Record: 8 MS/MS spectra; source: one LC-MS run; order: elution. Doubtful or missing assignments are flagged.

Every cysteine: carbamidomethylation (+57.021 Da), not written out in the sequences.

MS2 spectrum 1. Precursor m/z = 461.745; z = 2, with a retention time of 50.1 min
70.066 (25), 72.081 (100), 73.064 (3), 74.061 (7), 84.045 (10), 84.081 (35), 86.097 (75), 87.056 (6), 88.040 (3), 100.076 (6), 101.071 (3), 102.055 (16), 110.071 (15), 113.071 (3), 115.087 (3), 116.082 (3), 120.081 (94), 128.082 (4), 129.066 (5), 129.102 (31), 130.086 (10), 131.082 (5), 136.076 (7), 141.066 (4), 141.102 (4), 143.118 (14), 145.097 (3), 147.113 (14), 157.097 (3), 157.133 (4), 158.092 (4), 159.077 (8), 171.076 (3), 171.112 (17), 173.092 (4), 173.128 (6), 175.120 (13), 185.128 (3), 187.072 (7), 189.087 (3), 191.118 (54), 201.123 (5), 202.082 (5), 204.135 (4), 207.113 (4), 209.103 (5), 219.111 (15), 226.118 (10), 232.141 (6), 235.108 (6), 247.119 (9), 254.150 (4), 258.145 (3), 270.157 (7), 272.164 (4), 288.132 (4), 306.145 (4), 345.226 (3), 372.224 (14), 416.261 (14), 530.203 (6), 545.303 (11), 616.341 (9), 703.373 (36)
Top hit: AFSAEALGR at M+1
Assignment confidence: 0.99
Elemental formula: C40H64N12O13
Identified fragments:
175.120,y1+
232.141,y2+
345.226,y3+
416.261,y4+
545.303,y5+
616.341,y6+
703.373,y7+
219.111,b2+
306.145,b3+
158.092,y1-NH3+
288.132,b3-H2O+
191.118,a2+
131.082,int. SA-CO
141.066,int. SA-H2O
143.118,int. LG-CO
157.133,int. AL-CO
159.077,int. SA
171.112,int. LG
185.128,int. AL
207.113,int. FS-CO
235.108,int. FS
84.045,immonium E-H2O
86.097,immonium L/I
102.055,immonium E
120.081,immonium F

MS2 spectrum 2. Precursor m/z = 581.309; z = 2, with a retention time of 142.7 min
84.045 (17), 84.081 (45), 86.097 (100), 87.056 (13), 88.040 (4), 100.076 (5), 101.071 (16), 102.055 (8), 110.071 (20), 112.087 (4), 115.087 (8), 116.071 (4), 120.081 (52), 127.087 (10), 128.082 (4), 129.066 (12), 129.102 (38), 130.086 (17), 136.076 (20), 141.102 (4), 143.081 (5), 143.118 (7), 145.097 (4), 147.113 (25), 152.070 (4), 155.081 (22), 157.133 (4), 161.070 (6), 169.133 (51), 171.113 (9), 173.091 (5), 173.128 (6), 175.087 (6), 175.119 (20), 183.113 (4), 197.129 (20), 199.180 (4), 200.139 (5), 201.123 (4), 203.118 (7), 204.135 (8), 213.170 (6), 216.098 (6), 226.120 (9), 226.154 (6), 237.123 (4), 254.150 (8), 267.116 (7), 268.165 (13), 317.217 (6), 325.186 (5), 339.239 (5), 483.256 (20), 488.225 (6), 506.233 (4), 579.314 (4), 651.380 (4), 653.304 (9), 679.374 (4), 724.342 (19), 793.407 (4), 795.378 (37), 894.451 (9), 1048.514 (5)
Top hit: LGPVAAFW[Oxidation]ER
Assignment confidence: 0.75
Identified fragments:
175.119,y1+
506.233,y3+
653.304,y4+
724.342,y5+
795.378,y6+
894.451,y7+
1048.514,y9+
171.113,b2+
268.165,b3+
488.225,y3-H2O+
143.118,a2+
254.150,int. GPV
325.186,int. GPVA
84.045,immonium E-H2O
86.097,immonium L/I
102.055,immonium E
112.087,immonium R-NH3
120.081,immonium F

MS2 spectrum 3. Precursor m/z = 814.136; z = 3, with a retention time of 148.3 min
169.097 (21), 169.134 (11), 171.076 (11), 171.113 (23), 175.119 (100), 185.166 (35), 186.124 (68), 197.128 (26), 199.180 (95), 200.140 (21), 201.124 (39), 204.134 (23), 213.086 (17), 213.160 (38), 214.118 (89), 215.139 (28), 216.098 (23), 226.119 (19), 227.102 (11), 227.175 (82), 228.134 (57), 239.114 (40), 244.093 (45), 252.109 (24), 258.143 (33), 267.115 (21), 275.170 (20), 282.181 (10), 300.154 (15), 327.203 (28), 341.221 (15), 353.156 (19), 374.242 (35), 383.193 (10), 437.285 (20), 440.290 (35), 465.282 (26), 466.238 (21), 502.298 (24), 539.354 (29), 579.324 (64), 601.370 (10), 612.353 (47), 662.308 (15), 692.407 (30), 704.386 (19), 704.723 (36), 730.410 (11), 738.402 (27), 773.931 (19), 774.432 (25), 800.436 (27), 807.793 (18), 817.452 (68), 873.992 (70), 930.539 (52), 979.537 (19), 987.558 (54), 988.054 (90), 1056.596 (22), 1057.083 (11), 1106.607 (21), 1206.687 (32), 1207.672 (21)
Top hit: LLTHNLLSSHVPGLRPGGGFPLR at M+2
Assignment confidence: 0.90
Elemental formula: C111H180N34O28
Identified fragments:
175.119,y1+
800.436,y8+
612.353,y12++
730.410,y14++
773.931,y15++
817.452,y16++
873.992,y17++
930.539,y18++
987.558,y19++
1106.607,y21++
227.175,b2+
465.282,b4+
579.324,b5+
692.407,b6+
1206.687,y12-NH3+
199.180,a2+
437.285,a4+
807.793,precursor-NH3+++
341.221,int. NLL
353.156,int. THN
466.238,int. LTHN
774.432,y15++ isotope
988.054,y19++ isotope

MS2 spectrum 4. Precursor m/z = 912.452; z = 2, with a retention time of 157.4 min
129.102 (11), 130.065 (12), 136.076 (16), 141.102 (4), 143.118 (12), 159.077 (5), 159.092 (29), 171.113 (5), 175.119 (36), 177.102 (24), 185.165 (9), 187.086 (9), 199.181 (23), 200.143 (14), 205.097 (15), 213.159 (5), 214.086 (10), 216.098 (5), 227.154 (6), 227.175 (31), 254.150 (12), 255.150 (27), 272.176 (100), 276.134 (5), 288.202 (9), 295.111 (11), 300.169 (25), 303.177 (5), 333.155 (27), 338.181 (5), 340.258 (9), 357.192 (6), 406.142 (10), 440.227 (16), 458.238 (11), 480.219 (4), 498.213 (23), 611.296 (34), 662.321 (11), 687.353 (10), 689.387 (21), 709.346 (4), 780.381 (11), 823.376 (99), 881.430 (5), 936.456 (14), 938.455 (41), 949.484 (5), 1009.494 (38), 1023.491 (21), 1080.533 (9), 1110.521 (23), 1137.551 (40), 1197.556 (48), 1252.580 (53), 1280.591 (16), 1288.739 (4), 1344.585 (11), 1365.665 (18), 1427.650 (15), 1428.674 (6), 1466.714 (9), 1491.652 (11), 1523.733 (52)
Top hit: WIGTIDGAAGTAYEELR at M+1
Assignment confidence: 0.99
Elemental formula: C81H123N21O27 | Protein: Ubiquitin-conjugating enzyme E2 C (UBE2C, A0A674GT26) | Taxon: Taeniopygia guttata
Identified fragments:
175.119,y1+
288.202,y2+
709.346,y5+
780.381,y6+
881.430,y7+
938.455,y8+
1009.494,y9+
1080.533,y10+
1137.551,y11+
1252.580,y12+
1365.665,y13+
1466.714,y14+
1523.733,y15+
300.169,b2+
357.192,b3+
458.238,b4+
440.227,b4-H2O+
272.176,a2+
143.118,int. IG-CO
159.077,int. GT
171.113,int. IG
136.076,immonium Y
159.092,immonium W

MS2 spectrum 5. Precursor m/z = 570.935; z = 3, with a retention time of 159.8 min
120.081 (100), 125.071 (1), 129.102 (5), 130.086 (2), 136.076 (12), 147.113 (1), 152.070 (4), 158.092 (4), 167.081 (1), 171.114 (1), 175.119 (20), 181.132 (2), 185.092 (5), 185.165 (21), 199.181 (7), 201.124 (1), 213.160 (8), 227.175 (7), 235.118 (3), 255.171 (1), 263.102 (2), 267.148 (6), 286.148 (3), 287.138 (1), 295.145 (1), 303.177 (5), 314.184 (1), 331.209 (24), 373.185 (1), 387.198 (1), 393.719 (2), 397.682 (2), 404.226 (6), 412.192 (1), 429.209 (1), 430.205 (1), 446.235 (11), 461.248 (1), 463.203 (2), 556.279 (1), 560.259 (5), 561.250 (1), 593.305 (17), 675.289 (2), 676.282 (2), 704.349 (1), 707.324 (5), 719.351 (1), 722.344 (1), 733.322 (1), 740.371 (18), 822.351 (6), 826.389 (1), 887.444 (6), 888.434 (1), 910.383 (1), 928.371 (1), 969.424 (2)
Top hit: DPPHNNFFFFDGVR at M+2
Assignment confidence: 0.99
Elemental formula: C81H105N21O21
Identified fragments:
175.119,y1+
331.209,y3+
446.235,y4+
593.305,y5+
740.371,y6+
887.444,y7+
561.250,b5+
675.289,b6+
822.351,b7+
969.424,b8+
158.092,y1-NH3+
314.184,y3-NH3+
429.209,y4-NH3+
185.092,a2+
235.118,int. PH
263.102,int. FD
267.148,int. FF-CO
295.145,int. FF
463.203,int. PHNN
560.259,int. PPHNN
707.324,int. PPHNNF
120.081,immonium F

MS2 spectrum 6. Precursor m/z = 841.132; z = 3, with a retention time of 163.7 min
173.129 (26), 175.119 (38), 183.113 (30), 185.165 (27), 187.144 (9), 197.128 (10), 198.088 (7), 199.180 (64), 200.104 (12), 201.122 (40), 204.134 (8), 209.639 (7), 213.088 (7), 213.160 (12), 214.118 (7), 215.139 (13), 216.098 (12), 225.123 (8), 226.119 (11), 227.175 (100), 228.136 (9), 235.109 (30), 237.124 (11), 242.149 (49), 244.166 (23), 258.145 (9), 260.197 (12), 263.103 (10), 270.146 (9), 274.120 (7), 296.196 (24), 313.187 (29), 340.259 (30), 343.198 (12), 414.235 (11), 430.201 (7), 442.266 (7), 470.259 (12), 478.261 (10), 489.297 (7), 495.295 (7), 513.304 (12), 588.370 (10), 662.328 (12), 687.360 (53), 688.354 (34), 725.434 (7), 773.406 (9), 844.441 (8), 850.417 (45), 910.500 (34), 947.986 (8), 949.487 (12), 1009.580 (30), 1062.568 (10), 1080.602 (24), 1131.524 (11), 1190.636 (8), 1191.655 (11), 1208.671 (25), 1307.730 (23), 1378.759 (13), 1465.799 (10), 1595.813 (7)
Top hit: VTLQAITAQESAVQAVNAHSQILK at M+1
Assignment confidence: 0.99
Elemental formula: C109H186N32O36 | Protein: MICOS complex subunit MIC60 (IMMT, A0A674HLQ5) | Taxon: Taeniopygia guttata
Identified fragments:
260.197,y2+
187.144,y3++
588.370,y5+
725.434,y6+
910.500,y8+
1009.580,y9+
1080.602,y10+
1208.671,y11+
1307.730,y12+
1378.759,y13+
1465.799,y14+
947.986,y18++
201.122,b2+
442.266,b4+
513.304,b5+
1191.655,y11-NH3+
183.113,b2-H2O+
296.196,b3-H2O+
495.295,b5-H2O+
173.129,a2+
258.145,int. SAV
313.187,int. LQA
343.198,int. TLQ
414.235,int. TLQA

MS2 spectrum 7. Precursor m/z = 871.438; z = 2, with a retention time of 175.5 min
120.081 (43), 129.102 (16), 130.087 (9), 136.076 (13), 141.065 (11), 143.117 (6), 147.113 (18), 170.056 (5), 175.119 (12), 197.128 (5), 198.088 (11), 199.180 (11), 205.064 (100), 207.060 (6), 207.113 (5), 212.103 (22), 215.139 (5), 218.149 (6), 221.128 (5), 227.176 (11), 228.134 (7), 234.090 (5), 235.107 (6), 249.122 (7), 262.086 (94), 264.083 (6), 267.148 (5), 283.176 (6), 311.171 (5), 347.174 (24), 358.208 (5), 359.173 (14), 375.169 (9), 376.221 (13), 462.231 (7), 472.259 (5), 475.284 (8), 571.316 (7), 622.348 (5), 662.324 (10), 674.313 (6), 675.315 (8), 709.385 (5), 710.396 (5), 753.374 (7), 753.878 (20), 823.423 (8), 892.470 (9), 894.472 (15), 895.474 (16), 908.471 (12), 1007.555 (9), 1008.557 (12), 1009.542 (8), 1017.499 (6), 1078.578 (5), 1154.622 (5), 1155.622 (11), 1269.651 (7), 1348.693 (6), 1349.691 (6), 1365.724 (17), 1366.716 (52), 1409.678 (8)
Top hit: M[Oxidation]GGLPN[Deamidated]FLANSFVGTAK at M+1
Assignment confidence: 0.90
Elemental formula: C78H121N19O24S | Protein: Tudor-interacting repair regulator protein (NUDT16L1, H0Z137) | Taxon: Taeniopygia guttata
Identified fragments:
147.113,y1+
218.149,y2+
376.221,y4+
475.284,y5+
622.348,y6+
709.385,y7+
823.423,y8+
894.472,y9+
1007.555,y10+
1154.622,y11+
1269.651,y12+
1366.716,y13+
205.064,b2+
262.086,b3+
375.169,b4+
129.102,y1-H2O+
130.087,y1-NH3+
358.208,y4-H2O+
1348.693,y13-H2O+
1349.691,y13-NH3+
141.065,b2-CH4SO+
198.088,b3-CH4SO+
311.171,b4-CH4SO+
234.090,a3+
347.174,a4+
207.113,int. SF-CO
228.134,int. GGL
235.107,int. SF
120.081,immonium F
895.474,y9+ isotope
1008.557,y10+ isotope
1155.622,y11+ isotope

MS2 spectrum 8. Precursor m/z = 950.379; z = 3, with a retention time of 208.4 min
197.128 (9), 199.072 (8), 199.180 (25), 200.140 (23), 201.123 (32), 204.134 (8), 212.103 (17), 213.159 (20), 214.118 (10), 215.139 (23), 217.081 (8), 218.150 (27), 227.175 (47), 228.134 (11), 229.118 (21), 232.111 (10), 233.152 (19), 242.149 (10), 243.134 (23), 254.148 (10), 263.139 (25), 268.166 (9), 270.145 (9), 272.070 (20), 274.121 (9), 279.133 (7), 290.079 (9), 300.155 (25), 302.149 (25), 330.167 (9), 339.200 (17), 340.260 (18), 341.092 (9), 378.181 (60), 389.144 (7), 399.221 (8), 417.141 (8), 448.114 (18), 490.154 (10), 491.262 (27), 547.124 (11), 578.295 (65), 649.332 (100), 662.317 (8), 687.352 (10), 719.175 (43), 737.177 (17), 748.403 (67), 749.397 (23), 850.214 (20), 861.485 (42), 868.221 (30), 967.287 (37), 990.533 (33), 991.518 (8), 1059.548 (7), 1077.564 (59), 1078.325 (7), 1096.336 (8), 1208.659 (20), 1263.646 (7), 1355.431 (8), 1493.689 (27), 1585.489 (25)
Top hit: ECCDGDMVECVDDWSELVASLCAK at M+1
Assignment confidence: 0.99
Elemental formula: C114H178N30O45S5 | Protein: Albumin (LOC751979, A0A674HGM4) | Taxon: Taeniopygia guttata
Identified fragments:
218.150,y2+
378.181,y3+
491.262,y4+
578.295,y5+
649.332,y6+
748.403,y7+
861.485,y8+
990.533,y9+
1077.564,y10+
1263.646,y11+
1493.689,y13+
290.079,b2+
737.177,b6+
868.221,b7+
967.287,b8+
1096.336,b9+
1355.431,b11+
1585.489,b13+
200.140,y2-H2O+
201.123,y2-NH3+
1059.548,y10-H2O+
272.070,b2-H2O+
547.124,b4-H2O+
719.175,b6-H2O+
850.214,b7-H2O+
1078.325,b9-H2O+
199.072,int. SE-H2O
213.159,int. LV
215.139,int. EL-CO
217.081,int. SE
229.118,int. VE
243.134,int. EL
274.121,int. LC
330.167,int. SEL
389.144,int. DWS
417.141,int. DDW
448.114,int. CDGD

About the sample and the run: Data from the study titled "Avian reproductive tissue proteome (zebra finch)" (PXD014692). Organism: Taeniopygia guttata. Gonads dounced in RIPA buffer, 150 µg protein run on NuPAGE gel, 4 molecular-weight fractions per sample, in-gel trypsin digestion, StageTip desalting; EASY-nLC 1200 C18 215-min gradient, Q Exactive HF Top20 DDA, MaxQuant LFQ. Experimental condition: run type: fraction series; extract: RIPA buffer protein extract, SDS-PAGE in-gel tryptic digest. Enzymatic digestion was performed using trypsin. Ion dissociation was performed by HCD.